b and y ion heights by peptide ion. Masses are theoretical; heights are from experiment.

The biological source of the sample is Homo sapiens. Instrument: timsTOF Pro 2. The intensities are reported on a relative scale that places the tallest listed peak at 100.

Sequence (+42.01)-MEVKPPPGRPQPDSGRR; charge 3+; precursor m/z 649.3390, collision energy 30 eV
303.101 : 68 (b2) / 402.169 : 70 (b3) / 475.274 : 42 (y4) / 627.317 : 71 (b5) /
660.350 : 69 (y12(2+)) / 708.876 : 72 (y13(2+)) / 736.372 : 100 (b13(2+)) / 772.924 : 52 (y14(2+)) /
822.458 : 90 (y15(2+))

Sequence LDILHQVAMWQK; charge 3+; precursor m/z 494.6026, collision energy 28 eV
229.118 : 23 (b2) / 342.202 : 19 (b3) / 461.251 : 55 (y3) / 514.261 : 30 (y8(2+)) /
570.803 : 24 (y9(2+)) / 592.291 : 13 (y4) / 592.345 : 16 (b5) / 627.345 : 20 (y10(2+)) /
663.328 : 17 (y5) / 684.858 : 100 (y11(2+)) / 720.404 : 15 (b6) / 762.397 : 26 (y6) /
890.455 : 9 (y7) / 890.509 : 34 (b8) / 1021.550 : 19 (b9) / 1027.514 : 21 (y8) /
1140.598 : 29 (y9)

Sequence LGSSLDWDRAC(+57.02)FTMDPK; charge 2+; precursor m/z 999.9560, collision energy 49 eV
244.166 : 80 (y2) / 359.193 : 62 (y3) / 490.233 : 98 (y4) / 573.288 : 100 (b6) /
591.281 : 68 (y5) / 738.349 : 46 (y6) / 969.417 : 56 (y8) / 1261.563 : 30 (b11) /
1426.624 : 27 (y11)

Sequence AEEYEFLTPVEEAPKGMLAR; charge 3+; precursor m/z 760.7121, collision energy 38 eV
201.087 : 58 (b2) / 330.130 : 47 (b3) / 422.247 : 38 (y8(2+)) / 493.193 : 28 (b4) /
600.824 : 68 (y11(2+)) / 622.235 : 15 (b5) / 649.350 : 62 (y12(2+)) / 699.874 : 76 (y13(2+)) /
756.416 : 56 (y14(2+)) / 769.304 : 35 (b6) / 772.450 : 38 (y7) / 829.950 : 62 (y15(2+)) /
843.487 : 37 (y8) / 882.388 : 55 (b7) / 894.472 : 52 (y16(2+)) / 972.530 : 11 (y9) /
976.003 : 100 (y17(2+)) / 983.436 : 35 (b8) / 1040.525 : 66 (y18(2+)) / 1101.572 : 29 (y10) /
1200.641 : 44 (y11) / 1297.693 : 56 (y12)

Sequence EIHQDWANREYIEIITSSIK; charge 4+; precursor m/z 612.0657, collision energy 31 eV
260.197 : 34 (y2) / 434.261 : 31 (y4) / 508.251 : 29 (b4) / 535.309 : 12 (y5) /
640.294 : 44 (b10(2+)) / 648.393 : 33 (y6) / 721.826 : 48 (b11(2+)) / 761.477 : 22 (y7) /
778.368 : 46 (b12(2+)) / 809.358 : 23 (b6) / 842.889 : 100 (b13(2+)) / 880.395 : 37 (b7) /
890.519 : 29 (y8) / 1166.667 : 23 (y10) / 1442.645 : 18 (b11) / 1555.729 : 7 (b12)

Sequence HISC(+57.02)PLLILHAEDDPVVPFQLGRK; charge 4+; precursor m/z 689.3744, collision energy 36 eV
251.150 : 51 (b2) / 298.136 : 36 (b5(2+)) / 360.235 : 12 (y3) / 423.253 : 57 (y7(2+)) /
473.319 : 23 (y4) / 498.213 : 34 (b4) / 570.848 : 58 (y10(2+)) / 592.834 : 21 (b10(2+)) /
601.378 : 27 (y5) / 628.353 : 47 (b11(2+)) / 628.362 : 28 (y11(2+)) / 692.874 : 73 (b12(2+)) /
708.350 : 44 (b6) / 748.446 : 55 (y6) / 750.396 : 84 (y13(2+)) / 807.901 : 100 (b14(2+)) /
821.434 : 32 (b7) / 845.499 : 81 (y7) / 854.444 : 69 (y15(2+)) / 856.427 : 80 (b15(2+)) /
905.961 : 77 (b16(2+)) / 934.518 : 35 (b8) / 944.568 : 28 (y8) / 955.496 : 26 (b17(2+)) /
1047.602 : 12 (b9) / 1129.139 : 24 (y20(2+))